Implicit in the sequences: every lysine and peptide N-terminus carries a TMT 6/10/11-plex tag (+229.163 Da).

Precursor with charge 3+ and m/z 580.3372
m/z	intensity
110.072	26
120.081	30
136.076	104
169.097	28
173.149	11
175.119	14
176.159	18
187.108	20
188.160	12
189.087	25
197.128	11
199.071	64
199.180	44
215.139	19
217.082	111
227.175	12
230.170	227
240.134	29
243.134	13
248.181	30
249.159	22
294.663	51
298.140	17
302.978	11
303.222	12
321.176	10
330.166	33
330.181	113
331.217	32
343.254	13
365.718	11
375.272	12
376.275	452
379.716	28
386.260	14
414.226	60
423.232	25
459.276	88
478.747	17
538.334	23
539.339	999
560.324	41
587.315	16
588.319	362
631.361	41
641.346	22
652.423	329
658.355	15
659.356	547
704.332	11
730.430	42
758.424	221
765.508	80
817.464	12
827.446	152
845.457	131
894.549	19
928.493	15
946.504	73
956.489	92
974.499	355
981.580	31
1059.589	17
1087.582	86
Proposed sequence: TQEAVSELIYK
P(correct): 99%
Bond coverage: 10 of 10 | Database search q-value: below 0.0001 | Source protein: Nebulin (NEB, F6U1P4) | Observed mass: 1737.990 Da | Residues the ladder does not order: none
Fragment matches: 136.08 is Y immonium, 169.10 is internal VS-H2O, 187.11 is internal VS, 189.09 is internal SE-CO, 199.07 is internal SE-H2O, 199.18 is internal LI-CO, 215.14 is internal EL-CO, 217.08 is internal SE, 227.18 is internal LI, 230.17 is whole tag, 243.13 is internal EL, 303.22 is a1, 330.17 is internal SEL, 331.22 is b1, 376.28 is y1, 459.28 is b2, 539.34 is y2, 560.32 is a3, 588.32 is b3, 631.36 is a4, 641.35 is b4-H2O, 652.42 is y3, 659.36 is b4, 730.43 is a5, 758.42 is b5, 765.51 is y4, 817.46 is a6, 827.45 is b6-H2O, 845.46 is b6, 894.55 is y5, 946.50 is a7, 956.49 is b7-H2O, 974.50 is b7, 981.58 is y6, 1059.59 is a8, 1087.58 is b8

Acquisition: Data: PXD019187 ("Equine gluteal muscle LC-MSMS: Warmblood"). Sample source (organism): Equus caballus. Recorded for this sample: strain: Warmblood; material: gluteus medius muscle; mixed groups: myofibrillar myopathy and control horses in one TMT10 set; extract: RIPA buffer protein extract, tryptic peptides. Digestion of the proteins employed trypsin. MS/MS acquired on Q Exactive HF.